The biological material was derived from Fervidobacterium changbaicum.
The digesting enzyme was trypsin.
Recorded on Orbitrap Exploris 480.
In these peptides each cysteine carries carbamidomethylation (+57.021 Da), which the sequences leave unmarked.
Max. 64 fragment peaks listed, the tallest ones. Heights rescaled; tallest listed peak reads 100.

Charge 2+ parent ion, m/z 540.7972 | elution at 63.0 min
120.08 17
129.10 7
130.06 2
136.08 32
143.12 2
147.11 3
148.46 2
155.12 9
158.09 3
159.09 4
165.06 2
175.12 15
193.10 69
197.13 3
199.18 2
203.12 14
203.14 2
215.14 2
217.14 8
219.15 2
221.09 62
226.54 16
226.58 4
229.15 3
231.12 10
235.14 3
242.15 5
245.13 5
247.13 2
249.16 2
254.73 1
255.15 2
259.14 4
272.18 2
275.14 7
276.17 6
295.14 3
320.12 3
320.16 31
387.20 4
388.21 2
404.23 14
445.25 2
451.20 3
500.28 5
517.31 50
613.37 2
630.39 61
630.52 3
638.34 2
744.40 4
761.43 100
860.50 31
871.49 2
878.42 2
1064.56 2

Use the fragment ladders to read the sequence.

The precursor's neutral mass is 1079.580 Da, given m/z 540.7972 and charge 2+.

We read the y series from the C-terminus, starting from water plus a proton (19.018):
y1 175.12: +156.10 = R
y2 276.17: +101.05 = T
y3 404.23: +128.06 = Q
y4 517.31: +113.08 = L/I
y5 630.39: +113.08 = L/I
y6 761.43: +131.04 = M
y7 860.50: +99.07 = V
From the last y ion to the intact peptide (MH+): 220.09 = perhaps G + Y (order unknown)

b series from the N-terminal end, starting value H+ (1.007):
b2 221.09: +220.08 = perhaps G + Y (order unknown)
b3 320.16: +99.07 = V
b4 451.20: +131.04 = M

These singly charged ions give only part of the sequence: [220.08 Da]VMLLQTR. Mass does not tell L from I, so L stands for either.

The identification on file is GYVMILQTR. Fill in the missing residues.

Gap 220.08 -> GY (220.085)
The peptide's calculated mass is 1079.580 Da.

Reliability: near certain
Peak assignments: Y immonium 136.08 | y1-NH3 158.09 | y1 175.12 | a2 193.10 | internal VM-CO 203.12 | internal MI-CO 217.14 | b2 221.09 | internal VM 231.12 | internal LQ 242.15 | internal MI 245.13 | y2-NH3 259.14 | y2 276.17 | b3 320.16 | y3-NH3 387.20 | y3 404.23 | b4 451.20 | y4-NH3 500.28 | y4 517.31 | y5-NH3 613.37 | y5 630.39 | y6-NH3 744.40 | y6 761.43 | y7 860.50